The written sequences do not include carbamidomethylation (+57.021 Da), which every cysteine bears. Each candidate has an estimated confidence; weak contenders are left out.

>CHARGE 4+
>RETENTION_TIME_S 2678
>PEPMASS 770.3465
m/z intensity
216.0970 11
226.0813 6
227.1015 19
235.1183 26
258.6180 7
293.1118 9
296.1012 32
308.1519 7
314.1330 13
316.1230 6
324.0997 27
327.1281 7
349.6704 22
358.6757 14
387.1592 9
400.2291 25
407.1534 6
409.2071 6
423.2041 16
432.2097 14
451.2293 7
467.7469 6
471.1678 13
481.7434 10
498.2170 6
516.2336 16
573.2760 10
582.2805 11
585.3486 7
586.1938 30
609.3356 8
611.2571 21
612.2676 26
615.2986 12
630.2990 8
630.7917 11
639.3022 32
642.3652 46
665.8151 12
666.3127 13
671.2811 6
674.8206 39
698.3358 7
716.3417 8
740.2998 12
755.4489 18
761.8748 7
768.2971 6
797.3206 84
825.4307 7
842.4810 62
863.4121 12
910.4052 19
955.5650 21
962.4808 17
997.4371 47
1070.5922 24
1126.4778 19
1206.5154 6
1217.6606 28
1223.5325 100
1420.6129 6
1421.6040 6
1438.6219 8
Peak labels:
451.2293 → y3 +FER
611.2571 → y4 +C
740.2998 → y5 +E
797.3206 → y6 +G
910.4052 → y7 +L
997.4371 → y8 +S
1126.4778 → y9 +E
1223.5325 → y10 +P
612.2676 → y10²⁺
1438.6219 → y12 +NT
235.1183 → b2 +HP
516.2336 → b5 +GSH
258.6180 → b5²⁺
615.2986 → b6 +V
308.1519 → b6²⁺
716.3417 → b7 +T
358.6757 → b7²⁺
863.4121 → b8 +F
432.2097 → b8²⁺
962.4808 → b9 +V
481.7434 → b9²⁺
582.2805 → b11²⁺ +SN
639.3022 → b12²⁺ +N
674.8206 → b13²⁺ +A
1206.5154 → y10-NH3
1420.6129 → y12-H2O
1421.6040 → y12-NH3
498.2170 → b5-H2O
698.3358 → b7-H2O
349.6704 → b7-H2O²⁺
423.2041 → b8-H2O²⁺
573.2760 → b11-H2O²⁺
630.2990 → b12-H2O²⁺
630.7917 → b12-NH3²⁺
665.8151 → b13-H2O²⁺
666.3127 → b13-NH3²⁺
216.0970 → internal NT
227.1015 → internal PE
293.1118 → internal YE
314.1330 → internal PES
316.1230 → internal SNN
387.1592 → internal SNNA
407.1534 → internal YEN
Peptide call: HPGSHVTFVSNNAYENTPESLGECFER
Confidence: confident
Formula: C132H192N38O46S; Theoretical neutral mass: 3077.3574 Da; Precursor error: -0.2 ppm; Explained intensity: 66%; Source protein: Gfo/Idh/MocA-like oxidoreductase N-terminal domain-containing protein (PHATRDRAFT_49287, B7GA38); Protein positions: 968-994; Precursor neutral mass: 3077.357 Da; Order not shown by the fragments: H1-P2, G3-H5, S10-N11, Y14-E15, N16-T17, F25-R27
Another precursor seems to contribute: CYFDISIGGKPAGR (2+, m/z 770.88): b2 324.0997, y4 400.2291, b3 471.1678, y6 585.3486, b4 586.1938, y7 642.3652, y8 755.4489, y9 842.4810, y10 955.5650, y11 1070.5922, y12 1217.6606

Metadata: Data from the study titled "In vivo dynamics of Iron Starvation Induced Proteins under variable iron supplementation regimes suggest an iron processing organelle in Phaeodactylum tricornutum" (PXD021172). The sample was sourced from Phaeodactylum tricornutum. Sample details: material: cells. Digestion: trypsin. The experiment used Q Exactive Plus as its mass spectrometer.